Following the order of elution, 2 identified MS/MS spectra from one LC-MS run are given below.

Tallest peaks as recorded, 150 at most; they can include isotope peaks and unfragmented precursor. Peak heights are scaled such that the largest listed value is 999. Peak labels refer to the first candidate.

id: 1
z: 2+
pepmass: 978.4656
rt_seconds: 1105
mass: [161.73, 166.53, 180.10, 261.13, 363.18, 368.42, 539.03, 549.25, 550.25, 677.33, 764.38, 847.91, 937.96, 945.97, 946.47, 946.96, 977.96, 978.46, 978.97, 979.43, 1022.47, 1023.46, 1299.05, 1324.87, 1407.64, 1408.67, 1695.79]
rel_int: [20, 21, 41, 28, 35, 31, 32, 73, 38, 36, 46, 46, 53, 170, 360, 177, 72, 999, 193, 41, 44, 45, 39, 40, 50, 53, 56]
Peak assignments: y3 +SEK 363.18, y5 +GE 549.25, y6 +K 677.33, y7 +S 764.38, y9 +EE 1022.47, y12 +EQK 1407.64, y15^2+ +SSL 847.91, b2 +IM(+15.99) 261.13, precursor-CH4SO^2+ 945.97, precursor^2+ 977.96, y5 isotope 550.25, precursor-CH4SO^2+ isotope 946.47, precursor-CH4SO^2+ 2nd isotope 946.96, precursor^2+ isotope 978.46, precursor^2+ 2nd isotope 978.97
Peptide: IM(+15.99)SSLEQKEESKGESEK as its M+1 isotope, probability 0.90
Elemental formula: C79H135N21O34S
Theoretical neutral mass: 1953.9201 Da
Cleavages seen: 7 of 16
Species: Mytilus edulis

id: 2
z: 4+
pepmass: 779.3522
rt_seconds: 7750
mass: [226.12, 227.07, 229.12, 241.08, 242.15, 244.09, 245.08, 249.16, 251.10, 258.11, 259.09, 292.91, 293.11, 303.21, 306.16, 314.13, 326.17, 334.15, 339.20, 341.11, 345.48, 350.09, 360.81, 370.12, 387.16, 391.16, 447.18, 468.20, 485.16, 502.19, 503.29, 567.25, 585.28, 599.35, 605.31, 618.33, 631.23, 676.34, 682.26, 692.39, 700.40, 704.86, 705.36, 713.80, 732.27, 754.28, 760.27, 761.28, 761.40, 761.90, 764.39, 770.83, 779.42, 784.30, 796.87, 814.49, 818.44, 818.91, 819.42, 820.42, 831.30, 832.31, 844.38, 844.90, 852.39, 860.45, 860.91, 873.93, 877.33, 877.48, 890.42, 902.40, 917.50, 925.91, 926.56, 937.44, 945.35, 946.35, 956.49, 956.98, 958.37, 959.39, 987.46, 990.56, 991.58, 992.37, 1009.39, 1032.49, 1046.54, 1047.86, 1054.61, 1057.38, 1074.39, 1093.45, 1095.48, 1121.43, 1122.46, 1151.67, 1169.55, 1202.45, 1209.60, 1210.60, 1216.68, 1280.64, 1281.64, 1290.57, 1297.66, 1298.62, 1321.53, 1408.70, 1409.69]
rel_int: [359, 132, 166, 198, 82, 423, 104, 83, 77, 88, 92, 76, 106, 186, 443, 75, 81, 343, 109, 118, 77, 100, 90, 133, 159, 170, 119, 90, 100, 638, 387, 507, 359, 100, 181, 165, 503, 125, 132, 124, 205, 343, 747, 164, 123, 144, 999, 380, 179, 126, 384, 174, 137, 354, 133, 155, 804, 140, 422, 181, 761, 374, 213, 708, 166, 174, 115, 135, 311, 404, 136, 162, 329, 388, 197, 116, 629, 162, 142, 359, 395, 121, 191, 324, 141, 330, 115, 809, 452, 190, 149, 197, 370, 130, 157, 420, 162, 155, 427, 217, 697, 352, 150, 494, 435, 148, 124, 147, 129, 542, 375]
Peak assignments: y2 +KR 303.21, y4 +AE 503.29, y5 +D 618.33, y6 +S 705.36, y7 +L 818.44, y8 +V 917.50, y9 +E 1046.54, y10 +Y 1209.60, y10^2+ 605.31, y11 +A 1280.64, y12^2+ +A 676.34, y13 +G 1408.70, y13^2+ 704.86, y14^2+ +L 761.40, y15^2+ +D 818.91, y17^2+ +FQ 956.49, b3 +RDD 387.16, b4 +D 502.19, b5 +E 631.23, b6 +E 760.27, b7 +A 831.30, b8 +N 945.35, b9 +E 1074.39, b10 +Q 1202.45, y16-H2O^2+ 873.93, b4-NH3 485.16, b9-NH3 1057.38, a6 732.27, DE-H2O internal 227.07, DL internal 229.12, EE-H2O internal 241.08, LGA internal 242.15, NE internal 244.09, DE internal 245.08, EQ internal 258.11, EE internal 259.09, YE internal 293.11, FQD internal 391.16, b6 isotope 761.28, y14^2+ isotope 761.90, y15^2+ isotope 819.42, b7 isotope 832.31, b8 isotope 946.35, y17^2+ isotope 956.98, y10 isotope 1210.60, y11 isotope 1281.64
Peptide: RDDDEEANEQFQDLGAAYEVLSDAEKR as its M+1 isotope, probability 0.90; or RDDDEEANEQFQ(+0.98)DLGAAYEVLSDAEKR, probability 0.10
Deamidation and a 13C precursor both add about 1 Da.
Elemental formula: C129H197N37O53
Theoretical neutral mass: 3112.3857 Da
Cleavages seen: 21 of 26

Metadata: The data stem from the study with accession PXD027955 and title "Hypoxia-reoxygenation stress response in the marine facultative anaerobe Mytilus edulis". The sample was obtained from Mytilus edulis. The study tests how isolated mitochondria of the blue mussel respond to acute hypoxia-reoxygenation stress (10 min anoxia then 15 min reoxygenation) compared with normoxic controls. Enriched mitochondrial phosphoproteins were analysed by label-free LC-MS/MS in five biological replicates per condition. Conditions of this sample: material: digestive gland mitochondria; extract: phosphoprotein enrichment; treatment: normoxic control. Proteolysis: trypsin. Instrument: Q Exactive.